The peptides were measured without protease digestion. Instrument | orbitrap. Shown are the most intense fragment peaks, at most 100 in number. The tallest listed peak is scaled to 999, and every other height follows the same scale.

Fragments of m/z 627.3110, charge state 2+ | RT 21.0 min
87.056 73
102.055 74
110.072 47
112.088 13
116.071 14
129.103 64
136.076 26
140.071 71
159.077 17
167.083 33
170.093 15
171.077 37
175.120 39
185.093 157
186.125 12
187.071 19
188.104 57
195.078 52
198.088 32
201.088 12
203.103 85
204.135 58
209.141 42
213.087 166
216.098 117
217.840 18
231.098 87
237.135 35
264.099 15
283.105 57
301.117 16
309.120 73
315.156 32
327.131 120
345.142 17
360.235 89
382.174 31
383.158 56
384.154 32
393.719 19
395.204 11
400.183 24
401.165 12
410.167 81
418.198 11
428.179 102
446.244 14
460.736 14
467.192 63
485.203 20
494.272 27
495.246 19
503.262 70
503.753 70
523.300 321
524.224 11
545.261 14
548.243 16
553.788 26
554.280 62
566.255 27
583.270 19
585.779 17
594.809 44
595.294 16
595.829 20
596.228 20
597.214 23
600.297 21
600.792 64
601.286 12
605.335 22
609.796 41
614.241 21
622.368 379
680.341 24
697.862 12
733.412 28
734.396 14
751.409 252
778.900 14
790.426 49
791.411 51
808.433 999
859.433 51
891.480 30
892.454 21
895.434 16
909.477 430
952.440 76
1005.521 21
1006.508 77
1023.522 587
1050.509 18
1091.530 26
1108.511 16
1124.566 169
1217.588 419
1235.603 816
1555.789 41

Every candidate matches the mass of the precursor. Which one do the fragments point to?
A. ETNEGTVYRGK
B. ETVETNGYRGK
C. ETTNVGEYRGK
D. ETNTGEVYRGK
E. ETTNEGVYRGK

Candidate D, ETNTGEVYRGK.

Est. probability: 0.99
Fragment annotation:
- 87.056: imm(N)
- 102.055: a1+
- 112.088: imm(R-NH3)
- 129.103: y1-H2O+
- 136.076: imm(Y)
- 159.077: int TG
- 186.125: y2-H2O+
- 187.071: int GE
- 188.104: int TN-CO
- 198.088: int TN-H2O
- 203.103: a2+
- 204.135: y2+
- 213.087: b2-H2O+
- 216.098: int TN
- 231.098: b2+
- 327.131: b3-H2O+
- 345.142: b3+
- 360.235: y3+
- 428.179: b4-H2O+
- 485.203: b5-H2O+
- 503.262: y9-H2O++
- 503.753: y9-NH3++
- 523.300: y4+
- 553.788: y10-H2O++
- 554.280: y10-NH3++
- 605.335: y5-NH3+
- 614.241: b6-H2O+
- 622.368: y5+
- 751.409: y6+
- 790.426: y7-H2O+
- 791.411: y7-NH3+
- 808.433: y7+
- 892.454: y8-NH3+
- 909.477: y8+
- 1005.521: y9-H2O+
- 1023.522: y9+
- 1124.566: y10+